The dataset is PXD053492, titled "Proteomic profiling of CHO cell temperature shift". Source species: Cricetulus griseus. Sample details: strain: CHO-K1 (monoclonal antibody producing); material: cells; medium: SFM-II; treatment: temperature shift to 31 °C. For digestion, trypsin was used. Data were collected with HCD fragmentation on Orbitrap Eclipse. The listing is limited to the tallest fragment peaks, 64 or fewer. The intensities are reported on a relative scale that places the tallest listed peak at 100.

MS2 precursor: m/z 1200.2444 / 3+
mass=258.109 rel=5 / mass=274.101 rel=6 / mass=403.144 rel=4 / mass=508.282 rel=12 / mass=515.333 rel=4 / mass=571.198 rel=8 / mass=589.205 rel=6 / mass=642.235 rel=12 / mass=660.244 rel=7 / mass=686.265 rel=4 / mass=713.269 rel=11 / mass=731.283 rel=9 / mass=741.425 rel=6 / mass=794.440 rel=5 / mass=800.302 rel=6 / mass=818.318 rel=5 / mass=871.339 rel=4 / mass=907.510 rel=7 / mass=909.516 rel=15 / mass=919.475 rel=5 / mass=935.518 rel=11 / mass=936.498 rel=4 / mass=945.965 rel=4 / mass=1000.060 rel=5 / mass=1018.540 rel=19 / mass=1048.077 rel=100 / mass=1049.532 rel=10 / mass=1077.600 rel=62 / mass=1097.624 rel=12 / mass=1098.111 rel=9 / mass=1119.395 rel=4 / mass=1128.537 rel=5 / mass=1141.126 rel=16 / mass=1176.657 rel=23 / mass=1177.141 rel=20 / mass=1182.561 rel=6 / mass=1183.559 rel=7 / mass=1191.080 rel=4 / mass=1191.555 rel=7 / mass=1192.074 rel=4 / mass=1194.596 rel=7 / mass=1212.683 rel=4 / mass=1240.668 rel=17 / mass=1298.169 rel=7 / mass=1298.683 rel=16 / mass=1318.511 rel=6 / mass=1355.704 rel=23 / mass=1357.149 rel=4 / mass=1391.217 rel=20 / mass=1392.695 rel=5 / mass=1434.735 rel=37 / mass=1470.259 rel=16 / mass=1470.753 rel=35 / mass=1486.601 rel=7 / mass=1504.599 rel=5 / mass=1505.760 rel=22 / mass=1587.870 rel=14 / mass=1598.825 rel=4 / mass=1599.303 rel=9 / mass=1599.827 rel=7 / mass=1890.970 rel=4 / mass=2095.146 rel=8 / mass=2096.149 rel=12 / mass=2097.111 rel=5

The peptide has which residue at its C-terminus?
It is arginine (R).

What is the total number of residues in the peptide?
Residue count: 37.

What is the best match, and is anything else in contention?
SEGEGEAASADDGAASVPGAGPKPWQVPAPAPEVQIR [firm, 99%]

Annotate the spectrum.
258.109 [internal GEA], 274.101 [b3+], 403.144 [b4+], 515.333 [y4+], 571.198 [b6-H2O+], 589.205 [b6+], 642.235 [b7-H2O+], 660.244 [b7+], 713.269 [b8-H2O+], 731.283 [b8+], 741.425 [y6+], 794.440 [y14++], 800.302 [b9-H2O+], 818.318 [b9+], 871.339 [b10-H2O+], 909.516 [y8+], 935.518 [y17++], 1048.077 [y20++], 1077.600 [y10+], 1097.624 [y21++], 1119.395 [b12+], 1141.126 [y22++], 1176.657 [y11+], 1194.596 [precursor-NH3+++], 1240.668 [y25++], 1298.169 [y26++], 1318.511 [b15+], 1355.704 [y27++], 1391.217 [y28++], 1434.735 [y29++], 1470.259 [y30++], 1470.753 [y30++ M+1], 1486.601 [b17-H2O+], 1504.599 [b17+], 1505.760 [y31++], 1587.870 [y14+], 1598.825 [y33++], 2095.146 [y20+], 2096.149 [y20+ M+1]

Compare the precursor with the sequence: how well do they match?
Referenced to the computed m/z of 1200.2518, the error is -6.2 ppm.

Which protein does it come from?
BRISC and BRCA1-A complex member 1 (Babam1, A0A8C2M8E3), residues 56 to 92; the same sequence is also encoded elsewhere (other genes: 1).

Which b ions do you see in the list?
b3, b4, b6, b7, b8, b9, b12, b15 and b17.

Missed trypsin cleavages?
No, none.